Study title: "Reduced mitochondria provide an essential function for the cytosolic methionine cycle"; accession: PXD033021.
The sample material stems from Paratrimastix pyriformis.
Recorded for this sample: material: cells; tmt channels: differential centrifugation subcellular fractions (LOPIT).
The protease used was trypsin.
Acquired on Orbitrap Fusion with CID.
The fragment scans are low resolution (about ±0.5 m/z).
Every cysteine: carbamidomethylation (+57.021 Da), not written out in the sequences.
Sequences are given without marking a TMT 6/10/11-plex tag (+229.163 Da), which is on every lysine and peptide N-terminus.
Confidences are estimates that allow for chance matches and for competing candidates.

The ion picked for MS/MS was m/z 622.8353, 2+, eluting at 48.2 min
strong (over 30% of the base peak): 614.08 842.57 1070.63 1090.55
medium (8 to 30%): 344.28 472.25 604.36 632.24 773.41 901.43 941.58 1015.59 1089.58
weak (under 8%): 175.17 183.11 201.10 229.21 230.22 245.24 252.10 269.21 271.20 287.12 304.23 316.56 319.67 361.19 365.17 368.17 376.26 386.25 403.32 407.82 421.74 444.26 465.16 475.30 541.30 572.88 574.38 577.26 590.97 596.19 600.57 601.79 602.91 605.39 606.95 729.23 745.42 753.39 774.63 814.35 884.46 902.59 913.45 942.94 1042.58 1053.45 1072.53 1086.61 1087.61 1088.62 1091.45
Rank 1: NQCPIVER
Probability: 99%
Alternative assignments: none
Mods: only the fixed ones
Chemical formula: C49[13C]4H90N15[15N]O16S
Precursor error: +1.2 ppm
Matched intensity: 59%
Bond coverage: 6 of 7
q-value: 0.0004
Protein: 40S ribosomal protein S5-2 (PAPYR_2054, A0ABQ8UT22)
Measured neutral mass: 1243.656 Da
Fragment ions: 614.08: prec-H2O++ | 1070.63: b7 | 842.57: b5 | 632.24: b3 | 941.58: b6 | 901.43: y7 | 773.41: y6 | 472.25: b2 | 344.28: b1 | 604.36: a3 | 386.25: y3-NH3 | 444.26: a2 | 287.12: y2-NH3 | 884.46: y7-NH3 | 1042.58: a7 | 403.32: y3 | 304.23: y2 | 902.59: y7 iso1 | 175.17: y1